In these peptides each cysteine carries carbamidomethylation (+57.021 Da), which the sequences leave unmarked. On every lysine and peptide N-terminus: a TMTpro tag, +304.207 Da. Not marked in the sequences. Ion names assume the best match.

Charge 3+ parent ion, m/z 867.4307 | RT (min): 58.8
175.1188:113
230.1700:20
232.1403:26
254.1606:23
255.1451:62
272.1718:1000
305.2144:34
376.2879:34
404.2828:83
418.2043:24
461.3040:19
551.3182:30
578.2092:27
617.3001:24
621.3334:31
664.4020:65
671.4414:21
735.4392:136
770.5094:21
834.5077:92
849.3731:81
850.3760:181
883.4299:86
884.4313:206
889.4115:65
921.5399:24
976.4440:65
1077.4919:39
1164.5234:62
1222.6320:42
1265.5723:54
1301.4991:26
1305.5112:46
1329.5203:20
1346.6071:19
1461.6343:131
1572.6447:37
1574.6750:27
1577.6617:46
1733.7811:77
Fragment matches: b4 = 735.44; y1 = 175.12; b5 = 834.51; y9 = 889.41; y10 = 976.44; b3 = 664.40; y12 = 1164.52; y13 = 1265.57; b9 = 1222.63; y11 = 1077.49; tag ion = 305.21; b2 = 551.32; y2 = 232.14; y4 = 418.20; y6 = 617.30; b6 = 921.54; b5-CH4SO = 770.51; b4-CH4SO = 671.44
Peptide: M(+15.99)VLAVSDGELTSTSGSQAQGEGR
Certainty: secure
PTMs: oxidation on M1
Molecular formula: C99[13C]7H179N29[15N]2O42S
Matched intensity: 29%
Bonds covered: 15 of 22
Organism: Rattus norvegicus
Residues the ladder does not order: M1-V2, D7-E9, G15-Q17, A18-Q19, G20-E21

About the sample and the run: The sample material stems from Rattus norvegicus. Experimental condition: material: hippocampus; time: young adult (8 weeks old at start); tmt mix: ethanol gavage and water gavage rats; fraction: 17. Proteins were cut into peptides with trypsin. Acquisition instrument: Q Exactive HF.